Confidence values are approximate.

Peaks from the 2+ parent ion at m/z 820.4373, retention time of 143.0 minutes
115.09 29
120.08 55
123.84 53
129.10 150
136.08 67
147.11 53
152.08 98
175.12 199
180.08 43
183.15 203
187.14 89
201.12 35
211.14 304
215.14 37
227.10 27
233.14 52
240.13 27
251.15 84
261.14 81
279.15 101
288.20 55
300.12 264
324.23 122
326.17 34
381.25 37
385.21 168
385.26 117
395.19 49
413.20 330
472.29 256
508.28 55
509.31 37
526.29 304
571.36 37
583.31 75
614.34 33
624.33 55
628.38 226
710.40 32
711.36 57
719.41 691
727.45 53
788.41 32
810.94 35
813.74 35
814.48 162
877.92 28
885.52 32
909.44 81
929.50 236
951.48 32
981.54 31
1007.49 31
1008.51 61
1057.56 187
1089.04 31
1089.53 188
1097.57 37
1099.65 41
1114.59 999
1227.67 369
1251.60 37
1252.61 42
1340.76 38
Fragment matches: 175.12: y1 +R, 288.20: y2 +I, 385.26: y3 +P, 472.29: y4 +S, 571.36: y5 +V, 628.38: y6 +G, 727.45: y7 +V, 814.48: y8 +S, 929.50: y9 +D, 1057.56: y10 +Q, 1114.59: y11 +G, 1227.67: y12 +L, 614.34: y12++, 1340.76: y13 +L, 719.41: y14++ +P, 300.12: b3 +SDP, 413.20: b4 +L, 526.29: b5 +L, 583.31: b6 +G, 711.36: b7 +Q, 710.40: y14-H2O++, 395.19: b4-H2O, 508.28: b5-H2O, 385.21: a4, 183.15: internal-PL-CO, 211.14: internal-PL, 324.23: internal-PLL, 326.17: internal-DPL, 381.25: internal-PLLG, 509.31: internal-PLLGQ, 624.33: internal-PLLGQD
Match: SDPLLGQDSVGVSPIR
Confidence: 99%
Competing matches: none
Mods: none | Elemental formula: C70H118N20O25 | Calculated monoisotopic mass: 1638.8577 Da | Precursor error: +1.4 ppm | Bond coverage: 14 of 15 | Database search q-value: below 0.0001 | From protein: LD07342p (mip130, Q9W542) | Observed mass: 1638.860 Da | Order not fixed by the main ion series: S1-D2

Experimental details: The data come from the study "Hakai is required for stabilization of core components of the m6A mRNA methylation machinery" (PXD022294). Organism of origin: Drosophila melanogaster. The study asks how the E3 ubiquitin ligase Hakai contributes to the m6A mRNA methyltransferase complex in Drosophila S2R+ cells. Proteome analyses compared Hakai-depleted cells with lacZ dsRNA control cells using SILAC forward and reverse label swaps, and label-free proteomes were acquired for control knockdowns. Sample details: strain: S2R+; material: cells; genotype: control knockdown (lacZ dsRNA). The sample was digested using trypsin. Fragment spectra were generated by HCD and measured on Q Exactive Plus.